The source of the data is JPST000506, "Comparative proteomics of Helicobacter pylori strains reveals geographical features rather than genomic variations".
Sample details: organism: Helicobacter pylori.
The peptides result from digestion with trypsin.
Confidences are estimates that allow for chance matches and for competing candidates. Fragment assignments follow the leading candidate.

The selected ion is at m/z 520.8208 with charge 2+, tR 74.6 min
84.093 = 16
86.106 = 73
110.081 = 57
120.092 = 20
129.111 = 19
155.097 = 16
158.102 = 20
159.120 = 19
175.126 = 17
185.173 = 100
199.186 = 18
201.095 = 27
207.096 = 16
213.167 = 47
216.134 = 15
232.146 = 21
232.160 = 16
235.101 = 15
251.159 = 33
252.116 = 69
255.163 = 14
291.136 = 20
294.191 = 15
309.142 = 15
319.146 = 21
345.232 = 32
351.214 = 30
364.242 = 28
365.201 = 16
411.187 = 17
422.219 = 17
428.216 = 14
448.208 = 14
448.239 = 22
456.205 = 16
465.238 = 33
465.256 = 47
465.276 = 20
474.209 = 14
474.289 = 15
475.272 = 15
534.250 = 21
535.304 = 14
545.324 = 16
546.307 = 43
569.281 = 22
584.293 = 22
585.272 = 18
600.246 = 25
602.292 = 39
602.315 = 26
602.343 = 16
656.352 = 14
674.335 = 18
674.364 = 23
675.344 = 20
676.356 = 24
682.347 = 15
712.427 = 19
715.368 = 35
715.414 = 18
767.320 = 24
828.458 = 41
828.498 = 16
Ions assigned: 294.19: y2 | 351.21: y3 | 465.24: y4 | 602.32: y5 | 715.37: y6 | 828.46: y7 | 213.17: b2 | 448.21: y4-NH3 | 585.27: y5-NH3 | 185.17: a2
Top hit: VIIIHNGFK
Confidence: confident
Modified residues: none | Calculated monoisotopic mass: 1039.6179 Da | Mass error: +8.8 ppm | Backbone bonds with an ion: 6 of 8 | Species: Helicobacter pylori | Precursor neutral mass: 1039.627 Da | Order taken from the database: V1-I2, F8-K9